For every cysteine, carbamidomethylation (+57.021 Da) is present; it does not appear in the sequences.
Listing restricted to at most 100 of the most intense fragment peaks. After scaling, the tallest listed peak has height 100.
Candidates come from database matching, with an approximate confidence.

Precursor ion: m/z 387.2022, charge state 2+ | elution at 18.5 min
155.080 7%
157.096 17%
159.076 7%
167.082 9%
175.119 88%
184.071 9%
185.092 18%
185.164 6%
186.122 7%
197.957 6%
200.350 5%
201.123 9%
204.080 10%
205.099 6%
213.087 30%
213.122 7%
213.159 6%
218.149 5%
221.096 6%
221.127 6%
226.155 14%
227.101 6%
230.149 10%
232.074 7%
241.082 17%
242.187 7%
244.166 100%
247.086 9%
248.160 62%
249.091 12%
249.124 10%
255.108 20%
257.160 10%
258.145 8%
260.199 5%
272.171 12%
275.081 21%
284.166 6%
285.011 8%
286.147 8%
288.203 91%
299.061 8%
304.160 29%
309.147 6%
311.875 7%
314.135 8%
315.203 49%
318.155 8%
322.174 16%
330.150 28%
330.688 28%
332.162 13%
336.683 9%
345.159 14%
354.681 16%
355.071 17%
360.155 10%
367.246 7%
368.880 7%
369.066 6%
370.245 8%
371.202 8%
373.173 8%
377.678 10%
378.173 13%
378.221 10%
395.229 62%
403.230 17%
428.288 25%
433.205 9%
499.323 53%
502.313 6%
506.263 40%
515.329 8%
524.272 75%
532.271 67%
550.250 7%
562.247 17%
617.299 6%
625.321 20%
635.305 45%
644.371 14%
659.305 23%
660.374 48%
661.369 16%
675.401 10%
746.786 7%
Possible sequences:
* GGCAIAPK	0.95
PTMs: only the fixed ones
Molecular formula: C32H56N10O10S
Explained intensity: 17%
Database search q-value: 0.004
Protein: Methylthioribose-1-phosphate isomerase (mtnA, O67879)
Taxon: Aquifex aeolicus
Neutral mass: 772.390 Da
Cleavage: one end was not made by the enzyme
Fragment matches:
| m/z | ion |
|---|---|
| 244.17 | y2 |
| 315.20 | y3 |
| 428.29 | y4 |
| 499.32 | y5 |
| 275.08 | b3 |
| 226.16 | y2-H2O |
| 247.09 | a3 |

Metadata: Derived from Aquifex aeolicus. Digestion enzyme: trypsin. Setup: Q Exactive, HCD.